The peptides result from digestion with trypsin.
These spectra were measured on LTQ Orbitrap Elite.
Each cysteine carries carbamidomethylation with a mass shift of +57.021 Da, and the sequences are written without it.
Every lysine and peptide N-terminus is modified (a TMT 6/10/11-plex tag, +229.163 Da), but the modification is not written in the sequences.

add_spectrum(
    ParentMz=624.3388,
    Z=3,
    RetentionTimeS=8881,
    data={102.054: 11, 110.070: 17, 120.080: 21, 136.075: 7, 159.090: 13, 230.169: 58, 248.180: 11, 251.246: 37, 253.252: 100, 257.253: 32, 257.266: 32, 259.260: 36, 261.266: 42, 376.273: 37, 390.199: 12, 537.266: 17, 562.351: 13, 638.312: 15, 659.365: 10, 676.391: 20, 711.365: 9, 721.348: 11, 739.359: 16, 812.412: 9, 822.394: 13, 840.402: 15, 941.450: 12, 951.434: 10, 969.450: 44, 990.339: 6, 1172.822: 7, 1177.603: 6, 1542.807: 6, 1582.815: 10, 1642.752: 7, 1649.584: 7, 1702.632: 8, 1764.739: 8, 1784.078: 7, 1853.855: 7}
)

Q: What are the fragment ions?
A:
102.054,immonium E
120.080,immonium F
159.090,immonium W
230.169,cleaved tag
376.273,y1+
390.199,b1+
537.266,b2+
562.351,y2+
638.312,b3+
659.365,y3-NH3+
676.391,y3+
711.365,a4+
721.348,b4-H2O+
739.359,b4+
812.412,a5+
822.394,b5-H2O+
840.402,b5+
941.450,a6+
951.434,b6-H2O+
969.450,b6+
1177.603,b8-H2O+

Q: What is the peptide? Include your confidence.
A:
* CFTTTEIINWK [99%]

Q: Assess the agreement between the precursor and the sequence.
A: Calculated m/z 624.3428 implies an error of -6.3 ppm.

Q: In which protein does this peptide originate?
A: 26S proteasome regulatory subunit N5 (MGAL_10B047561, A0A8B6H6R5), residues 232 to 242.

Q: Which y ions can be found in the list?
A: y1, y2 and y3.

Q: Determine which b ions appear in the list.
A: b1, b2, b3, b4, b5 and b6.